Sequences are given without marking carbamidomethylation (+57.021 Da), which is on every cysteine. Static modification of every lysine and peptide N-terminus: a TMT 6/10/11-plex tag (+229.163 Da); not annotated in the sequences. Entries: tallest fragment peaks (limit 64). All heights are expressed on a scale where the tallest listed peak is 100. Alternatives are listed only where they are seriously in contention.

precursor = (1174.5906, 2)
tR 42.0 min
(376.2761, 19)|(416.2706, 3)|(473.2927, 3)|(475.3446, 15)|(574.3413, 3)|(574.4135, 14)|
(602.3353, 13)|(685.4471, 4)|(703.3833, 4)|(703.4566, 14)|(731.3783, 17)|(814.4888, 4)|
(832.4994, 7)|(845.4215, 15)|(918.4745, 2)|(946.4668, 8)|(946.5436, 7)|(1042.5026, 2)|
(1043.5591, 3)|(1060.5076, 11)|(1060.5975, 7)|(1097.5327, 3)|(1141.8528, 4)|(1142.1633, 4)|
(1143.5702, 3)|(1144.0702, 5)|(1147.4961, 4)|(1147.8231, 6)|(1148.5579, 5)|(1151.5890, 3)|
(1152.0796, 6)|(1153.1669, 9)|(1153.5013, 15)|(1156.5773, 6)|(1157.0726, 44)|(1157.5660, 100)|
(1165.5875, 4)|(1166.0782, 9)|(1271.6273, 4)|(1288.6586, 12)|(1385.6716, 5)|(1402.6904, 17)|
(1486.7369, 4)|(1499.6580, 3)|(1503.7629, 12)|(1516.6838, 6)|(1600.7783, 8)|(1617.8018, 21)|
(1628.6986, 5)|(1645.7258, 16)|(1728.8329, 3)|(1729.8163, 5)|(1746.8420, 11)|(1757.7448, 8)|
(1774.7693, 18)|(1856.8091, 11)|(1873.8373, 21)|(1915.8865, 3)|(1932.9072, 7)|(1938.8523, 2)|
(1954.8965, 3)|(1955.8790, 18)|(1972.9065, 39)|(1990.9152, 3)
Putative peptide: VSGEENTNNNNNEEVVK
Confidence: 0.99
Mods: only the fixed ones
Elemental formula: C90[13C]8H160N26[15N]2O38
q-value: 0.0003
Organism: Plasmodium falciparum
Fragment assignments: y1 376.2761, b2 416.2706, b3 473.2927, y2 475.3446, a4 574.3413, y3 574.4135, b4 602.3353, y4-H2O 685.4471, a5 703.3833, y4 703.4566, b5 731.3783, y5-H2O 814.4888, y5 832.4994, b6 845.4215, a7 918.4745, b7 946.4668, y6 946.5436, b8-H2O 1042.5026, y7-NH3 1043.5591, b8 1060.5076, parent-H2O++ 1165.5875, parent-NH3++ 1166.0782, y11-NH3 1486.7369, b12-NH3 1499.6580, y11 1503.7629, b12 1516.6838, y12-NH3 1600.7783, y12 1617.8018, b13-NH3 1628.6986, b13 1645.7258, y13-H2O 1728.8329, y13-NH3 1729.8163, y13 1746.8420, b14-NH3 1757.7448, b14 1774.7693, b15-NH3 1856.8091, b15 1873.8373, y15-NH3 1915.8865, y15 1932.9072, b16-H2O 1954.8965, b16-NH3 1955.8790, b16 1972.9065

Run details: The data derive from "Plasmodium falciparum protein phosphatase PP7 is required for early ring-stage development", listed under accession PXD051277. Species sampled: Plasmodium falciparum 3D7. Sample conditions: strain: 3D7 DiCre PP7-HA:loxP; material: schizonts (saponin-lysed parasite pellet); medium: RPMI 1640 with Albumax II in human erythrocytes; extract: SMOAC phosphopeptide enrichment, basic reversed-phase fractionation; tmt channels: vehicle (DMSO) vs rapamycin-induced PP7 disruption, 5 each; fraction: fraction 4. Proteolysis: trypsin. Instrument: Orbitrap Eclipse, CID.